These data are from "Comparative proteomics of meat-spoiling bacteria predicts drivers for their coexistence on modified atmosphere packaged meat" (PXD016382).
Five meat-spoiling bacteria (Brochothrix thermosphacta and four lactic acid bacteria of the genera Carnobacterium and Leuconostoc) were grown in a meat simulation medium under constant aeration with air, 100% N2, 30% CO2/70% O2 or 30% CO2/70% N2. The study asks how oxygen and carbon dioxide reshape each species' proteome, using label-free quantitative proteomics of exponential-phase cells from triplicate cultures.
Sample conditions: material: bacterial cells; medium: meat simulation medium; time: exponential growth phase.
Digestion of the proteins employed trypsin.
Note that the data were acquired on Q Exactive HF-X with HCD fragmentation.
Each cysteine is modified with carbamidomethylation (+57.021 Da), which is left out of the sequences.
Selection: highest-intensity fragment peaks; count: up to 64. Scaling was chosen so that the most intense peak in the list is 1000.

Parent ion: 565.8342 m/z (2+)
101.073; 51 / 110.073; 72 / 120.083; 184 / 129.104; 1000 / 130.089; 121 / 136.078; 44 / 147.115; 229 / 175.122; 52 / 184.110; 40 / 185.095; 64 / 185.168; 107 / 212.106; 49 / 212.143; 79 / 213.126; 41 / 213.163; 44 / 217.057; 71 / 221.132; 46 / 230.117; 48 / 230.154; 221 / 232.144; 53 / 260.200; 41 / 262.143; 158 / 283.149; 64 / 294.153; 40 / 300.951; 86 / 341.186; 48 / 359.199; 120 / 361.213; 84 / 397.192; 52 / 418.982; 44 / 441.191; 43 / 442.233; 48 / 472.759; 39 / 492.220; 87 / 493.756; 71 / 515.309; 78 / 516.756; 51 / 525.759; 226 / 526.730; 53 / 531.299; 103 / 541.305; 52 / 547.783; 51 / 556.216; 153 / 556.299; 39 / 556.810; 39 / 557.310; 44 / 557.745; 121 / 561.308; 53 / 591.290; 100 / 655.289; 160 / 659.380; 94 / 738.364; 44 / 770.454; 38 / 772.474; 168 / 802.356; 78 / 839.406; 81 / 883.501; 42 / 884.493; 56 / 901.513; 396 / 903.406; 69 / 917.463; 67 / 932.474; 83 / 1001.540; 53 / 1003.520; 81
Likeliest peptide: TKELQAVVDK, 99%
Modifications: none
Elemental formula: C49H87N13O17
Theoretical neutral mass: 1129.6343 Da
Explained intensity: 48%
Bonds covered: 7 of 9
Protein: Chaperone protein ClpB (clpB, A0A2X0QM83)
Residues: 132-141
Species: Brochothrix thermosphacta
Residues whose order the peaks leave open: Q5-V7
Peak identities: imm(Q) at 101.07, y1-H2O at 129.10, y1-NH3 at 130.09, y1 at 147.12, b2-H2O at 212.14, b2-NH3 at 213.13, b2 at 230.15, y2 at 262.14, b3-H2O at 341.19, b3 at 359.20, y3 at 361.21, y9^2 at 515.31, y6 at 659.38, b7 at 770.45, y7 at 772.47, y8-H2O at 883.50, y8-NH3 at 884.49, y8 at 901.51
Apparently also in the isolation window: QTTFVDM[Oxidation]M[Oxidation]K (2+), giving b2 at 230.12, y2 at 294.15, y3 at 441.19, y4 at 556.22, y5 at 655.29, y6 at 802.36, y7 at 903.41